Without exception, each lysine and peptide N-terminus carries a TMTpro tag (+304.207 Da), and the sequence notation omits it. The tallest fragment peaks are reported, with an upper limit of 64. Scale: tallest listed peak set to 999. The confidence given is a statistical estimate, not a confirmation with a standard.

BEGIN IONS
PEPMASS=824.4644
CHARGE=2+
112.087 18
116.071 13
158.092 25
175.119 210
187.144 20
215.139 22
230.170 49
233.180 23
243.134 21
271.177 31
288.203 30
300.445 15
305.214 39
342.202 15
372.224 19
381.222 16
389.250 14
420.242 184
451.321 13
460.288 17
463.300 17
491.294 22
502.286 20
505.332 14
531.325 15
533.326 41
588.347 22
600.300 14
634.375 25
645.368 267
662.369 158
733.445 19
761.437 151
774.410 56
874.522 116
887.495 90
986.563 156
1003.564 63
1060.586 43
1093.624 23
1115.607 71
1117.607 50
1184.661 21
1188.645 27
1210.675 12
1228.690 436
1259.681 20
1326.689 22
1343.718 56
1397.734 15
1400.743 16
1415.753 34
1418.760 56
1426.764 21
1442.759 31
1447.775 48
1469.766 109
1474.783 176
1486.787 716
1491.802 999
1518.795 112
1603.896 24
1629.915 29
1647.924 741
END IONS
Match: DLEVLEGGAATLR
Confidence in the match: near certain
Elemental formula: C65[13C]7H123N17[15N]2O24
Monoisotopic mass: 1646.9164 Da
Intensity explained: 54%
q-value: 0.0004
Observed mass: 1646.914 Da
Identified fragments: 112.087 [immonium R-NH3] | 158.092 [y1-NH3] | 175.119 [y1] | 271.177 [y2-NH3] | 288.203 [y2] | 305.214 [tag ion] | 342.202 [internal LEV] | 372.224 [y3-NH3] | 389.250 [y3] | 420.242 [b1] | 460.288 [y4] | 505.332 [a2] | 531.325 [y5] | 533.326 [b2] | 588.347 [y6] | 634.375 [a3] | 645.368 [y7] | 662.369 [b3] | 733.445 [a4] | 761.437 [b4] | 774.410 [y8] | 874.522 [b5] | 887.495 [y9] | 986.563 [y10] | 1003.564 [b6] | 1060.586 [b7] | 1115.607 [y11] | 1117.607 [b8] | 1188.645 [b9] | 1210.675 [y12-H2O] | 1228.690 [y12] | 1259.681 [b10] | 1647.924 [p]

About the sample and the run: The biological source of the sample is Homo sapiens. Proteins were cut into peptides with trypsin. These spectra were measured on Q Exactive HF-X. Fragment peaks have been charge-reduced to 1+ wherever their charge could be determined.